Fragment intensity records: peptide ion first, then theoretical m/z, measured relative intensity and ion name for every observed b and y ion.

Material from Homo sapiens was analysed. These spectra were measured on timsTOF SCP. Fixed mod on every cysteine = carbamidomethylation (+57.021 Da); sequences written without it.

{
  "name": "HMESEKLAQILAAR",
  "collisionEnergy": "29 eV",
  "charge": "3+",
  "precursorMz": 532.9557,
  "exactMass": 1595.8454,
  "moz": [246.156, 269.107, 317.193, 336.214, 371.732, 398.149, 428.205, 428.274, 430.277, 463.724, 485.181, 527.753, 543.361, 556.843, 584.295, 600.359, 614.224, 664.880, 671.420, 676.356, 730.401, 742.319, 742.457, 855.403, 855.541, 926.440, 983.636],
  "rel": [30, 30, 59, 48, 52, 39, 38, 27, 49, 43, 22, 61, 21, 38, 32, 68, 29, 21, 30, 46, 19, 25, 100, 10, 22, 20, 16],
  "ion": ["y2", "b2", "y3", "y6^2", "y7^2", "b3", "b7^2", "y8^2", "y4", "b8^2", "b4", "b9^2", "y5", "y10^2", "b10^2", "y11^2", "b5", "y12^2", "y6", "b12^2", "y13^2", "b6", "y7", "b7", "y8", "b8", "y9"]
}

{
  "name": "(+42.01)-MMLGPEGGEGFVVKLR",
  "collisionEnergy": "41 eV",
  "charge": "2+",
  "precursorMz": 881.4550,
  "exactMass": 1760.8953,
  "moz": [305.099, 416.298, 418.183, 475.204, 515.366, 614.435, 701.300, 818.525, 1061.610, 1190.653],
  "rel": [90, 86, 80, 99, 66, 100, 56, 29, 93, 14],
  "ion": ["b2", "y3", "b3", "b4", "y4", "y5", "b6", "y7", "y10", "y11"]
}

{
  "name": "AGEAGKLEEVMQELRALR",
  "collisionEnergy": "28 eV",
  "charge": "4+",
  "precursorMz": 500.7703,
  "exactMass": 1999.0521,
  "moz": [258.108, 314.716, 359.240, 379.238, 508.787, 514.262, 558.321, 627.346, 628.425, 687.364, 743.906, 807.953, 836.464, 871.983],
  "rel": [70, 72, 54, 53, 100, 30, 73, 55, 59, 58, 66, 74, 76, 50],
  "ion": ["b3", "y5^2", "y3", "y6^2", "y8^2", "b6", "y9^2", "b7", "y5", "y11^2", "y12^2", "y13^2", "y14^2", "y15^2"]
}

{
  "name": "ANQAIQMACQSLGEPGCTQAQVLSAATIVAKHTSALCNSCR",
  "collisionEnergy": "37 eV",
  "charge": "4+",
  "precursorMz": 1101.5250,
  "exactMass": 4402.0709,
  "moz": [314.146, 385.183, 498.267, 626.326, 752.361, 757.366, 808.903, 828.403, 859.427, 930.464, 973.980, 988.434, 1030.522, 1068.456, 1116.492],
  "rel": [11, 59, 100, 45, 33, 38, 18, 34, 38, 32, 5, 11, 39, 24, 32],
  "ion": ["b3", "b4", "b5", "b6", "y13^2", "b7", "y14^2", "b8", "y15^2", "y17^2", "y18^2", "b9", "y19^2", "y9", "b10"]
}

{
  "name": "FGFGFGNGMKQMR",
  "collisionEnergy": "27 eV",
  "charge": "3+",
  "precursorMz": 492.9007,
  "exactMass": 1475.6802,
  "moz": [217.613, 306.159, 409.187, 432.713, 434.218, 461.223, 562.313, 563.268, 636.802, 665.313, 693.353, 750.375, 864.418, 921.439, 1068.508],
  "rel": [58, 50, 63, 89, 50, 96, 100, 81, 20, 75, 17, 51, 23, 55, 24],
  "ion": ["y3^2", "y2", "b4", "y7^2", "y3", "y8^2", "y4", "y10^2", "y11^2", "y12^2", "y5", "y6", "y7", "y8", "y9"]
}

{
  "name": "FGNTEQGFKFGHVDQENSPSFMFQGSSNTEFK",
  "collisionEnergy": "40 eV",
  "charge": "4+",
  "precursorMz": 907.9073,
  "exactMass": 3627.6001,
  "moz": [294.181, 319.140, 420.188, 423.224, 499.233, 524.271, 549.230, 572.767, 638.314, 677.289, 725.346, 725.349, 782.863, 812.378, 869.400, 968.435, 968.923, 997.458, 1144.527, 1177.527, 1243.047],
  "rel": [43, 37, 36, 35, 40, 100, 53, 55, 22, 14, 25, 45, 59, 18, 58, 39, 37, 22, 31, 31, 45],
  "ion": ["y2", "b3", "b4", "y3", "y9^2", "y4", "b5", "y10^2", "y5", "b6", "y6", "b13^2", "b14^2", "y7", "y8", "b17^2", "y17^2", "y9", "y10", "b21^2", "b22^2"]
}

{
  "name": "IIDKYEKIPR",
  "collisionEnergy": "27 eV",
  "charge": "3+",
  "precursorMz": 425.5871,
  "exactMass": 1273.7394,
  "moz": [272.172, 385.256, 403.232, 467.279, 513.351, 524.793, 581.335, 633.361, 642.393, 805.457, 890.498],
  "rel": [100, 69, 69, 53, 32, 70, 29, 39, 15, 69, 37],
  "ion": ["y2", "y3", "y6^2", "y7^2", "y4", "y8^2", "y9^2", "b5", "y5", "y6", "b7"]
}